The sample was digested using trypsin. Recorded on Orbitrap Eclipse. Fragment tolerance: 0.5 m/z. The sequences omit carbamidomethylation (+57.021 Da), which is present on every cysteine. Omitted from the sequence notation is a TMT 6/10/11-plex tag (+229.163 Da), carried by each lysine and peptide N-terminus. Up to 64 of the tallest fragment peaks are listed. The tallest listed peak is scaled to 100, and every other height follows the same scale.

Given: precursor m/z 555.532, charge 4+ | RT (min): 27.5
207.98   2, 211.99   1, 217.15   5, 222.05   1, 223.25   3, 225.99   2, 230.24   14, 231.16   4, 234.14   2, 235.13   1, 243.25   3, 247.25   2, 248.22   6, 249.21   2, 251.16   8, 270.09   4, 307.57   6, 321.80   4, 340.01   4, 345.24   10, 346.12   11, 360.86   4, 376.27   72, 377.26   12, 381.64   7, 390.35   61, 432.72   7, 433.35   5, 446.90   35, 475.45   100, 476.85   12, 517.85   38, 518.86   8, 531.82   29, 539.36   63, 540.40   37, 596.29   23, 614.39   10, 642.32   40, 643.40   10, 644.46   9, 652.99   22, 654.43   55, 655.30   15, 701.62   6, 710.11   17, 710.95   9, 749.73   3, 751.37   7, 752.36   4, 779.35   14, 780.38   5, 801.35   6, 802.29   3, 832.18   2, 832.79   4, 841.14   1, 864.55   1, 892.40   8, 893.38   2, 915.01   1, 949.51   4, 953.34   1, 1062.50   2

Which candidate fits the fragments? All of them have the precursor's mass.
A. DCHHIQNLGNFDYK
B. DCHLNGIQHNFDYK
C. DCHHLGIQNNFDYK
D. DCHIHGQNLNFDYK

Answer: C, DCHHLGIQNNFDYK. b and y ions with a match: 16 for A, 12 for B, 21 for C and 17 for D.

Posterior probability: 99%
Peak identities: 321.80 [b_3^2], 345.24 [b_1], 376.27 [y_1], 377.26 [y_1 13C], 390.35 [b_4^2], 446.90 [b_5^2], 475.45 [b_6^2], 531.82 [b_7^2], 539.36 [y_2], 596.29 [b_8^2], 614.39 [a_3], 642.32 [b_3], 643.40 [b_3 13C], 652.99 [b_9^2], 654.43 [y_3], 655.30 [y_3 13C], 710.11 [b_10^2], 751.37 [a_4], 779.35 [b_4], 780.38 [b_4 13C], 801.35 [y_4], 802.29 [y_4 13C], 892.40 [b_5], 893.38 [b_5 13C], 949.51 [b_6], 1062.50 [b_7]